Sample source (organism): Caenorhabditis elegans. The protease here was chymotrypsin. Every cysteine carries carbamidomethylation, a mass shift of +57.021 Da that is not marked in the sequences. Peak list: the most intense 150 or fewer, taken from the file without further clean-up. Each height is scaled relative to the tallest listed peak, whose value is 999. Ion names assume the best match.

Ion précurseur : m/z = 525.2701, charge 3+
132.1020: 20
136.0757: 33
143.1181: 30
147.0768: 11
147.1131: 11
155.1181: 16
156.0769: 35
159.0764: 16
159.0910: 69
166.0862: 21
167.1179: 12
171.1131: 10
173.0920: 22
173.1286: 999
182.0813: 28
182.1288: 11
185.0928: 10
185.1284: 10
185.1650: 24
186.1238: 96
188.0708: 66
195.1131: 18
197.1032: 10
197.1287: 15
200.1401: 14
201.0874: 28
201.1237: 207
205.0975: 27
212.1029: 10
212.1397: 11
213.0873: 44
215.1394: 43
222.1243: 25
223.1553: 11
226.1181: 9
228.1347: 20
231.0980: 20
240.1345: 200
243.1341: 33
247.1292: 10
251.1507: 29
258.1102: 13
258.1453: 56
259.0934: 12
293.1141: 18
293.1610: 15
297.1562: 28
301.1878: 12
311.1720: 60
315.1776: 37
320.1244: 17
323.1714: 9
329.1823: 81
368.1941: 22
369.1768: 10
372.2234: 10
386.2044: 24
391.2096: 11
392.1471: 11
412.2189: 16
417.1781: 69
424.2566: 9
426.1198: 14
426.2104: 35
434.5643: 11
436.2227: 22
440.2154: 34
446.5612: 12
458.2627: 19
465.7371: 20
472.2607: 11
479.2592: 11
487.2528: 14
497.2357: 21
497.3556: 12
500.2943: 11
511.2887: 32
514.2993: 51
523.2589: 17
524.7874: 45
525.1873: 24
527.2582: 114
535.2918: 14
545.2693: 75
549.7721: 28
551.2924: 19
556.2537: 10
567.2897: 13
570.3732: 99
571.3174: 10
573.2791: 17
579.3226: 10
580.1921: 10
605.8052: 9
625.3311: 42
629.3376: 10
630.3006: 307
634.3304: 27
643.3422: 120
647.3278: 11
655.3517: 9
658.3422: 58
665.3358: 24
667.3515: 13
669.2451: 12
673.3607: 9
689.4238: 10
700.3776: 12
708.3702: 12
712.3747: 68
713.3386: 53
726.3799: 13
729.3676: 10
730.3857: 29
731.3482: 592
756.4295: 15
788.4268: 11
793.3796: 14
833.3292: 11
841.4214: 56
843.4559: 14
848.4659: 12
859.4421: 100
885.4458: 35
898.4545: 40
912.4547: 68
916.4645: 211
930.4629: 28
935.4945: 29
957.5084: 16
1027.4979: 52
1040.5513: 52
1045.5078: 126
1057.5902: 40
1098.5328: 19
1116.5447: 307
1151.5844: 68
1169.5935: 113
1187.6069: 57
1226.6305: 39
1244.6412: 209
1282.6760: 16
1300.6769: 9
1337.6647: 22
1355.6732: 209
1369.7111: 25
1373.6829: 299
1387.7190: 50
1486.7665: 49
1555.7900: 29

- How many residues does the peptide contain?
  Residues: 14.

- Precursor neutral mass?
  The expression (m/z − 1.00728) × 3 evaluates to 1572.788 Da.

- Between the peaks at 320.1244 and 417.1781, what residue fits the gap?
  A gap of 97.0537 fits proline (P), residue mass 97.0528.

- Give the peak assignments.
  y1 205.0975, y2 320.1244, y3 417.1781, y4 573.2791, y5 630.3006, y6 731.3482, y7 859.4421, y8 916.4645, y9 1045.5078, y9++ 523.2589, y10 1116.5447, y11 1244.6412, y12 1373.6829, y13 1486.7665, b2 201.1237, b4 458.2627, b6 658.3422, b8 843.4559, b11++ 579.3226, b13 1369.7111, y4-NH3 556.2537, y6-H2O 713.3386, y8-H2O 898.4545, y9-H2O 1027.4979, y10-H2O 1098.5328, y10-H2O++ 549.7721, y11-H2O 1226.6305, y12-H2O 1355.6732, b5-H2O 511.2887, a2 173.1286, internal TG 159.0764, internal AE-CO 173.0920, internal PD-CO 185.0928, internal GK 186.1238, internal KA 200.1401, internal AE 201.0874, internal PD 213.0873, internal LE-CO 215.1394, internal EK-H2O 240.1345, internal LE 243.1341, internal AEG 258.1102, internal EK 258.1453, internal EKA-H2O 311.1720, internal TGR 315.1776, internal EKA 329.1823, internal KAEG 386.2044, internal GRPD 426.2104, imm(W) 159.0910

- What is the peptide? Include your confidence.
  SLEKAEGKTGRPDW
Confidence: confident
Alternatives: none found

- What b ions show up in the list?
  b2, b4, b6, b8, b11 and b13.

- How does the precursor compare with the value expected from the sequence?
  Referenced to the computed m/z of 525.2705, the error is -0.7 ppm.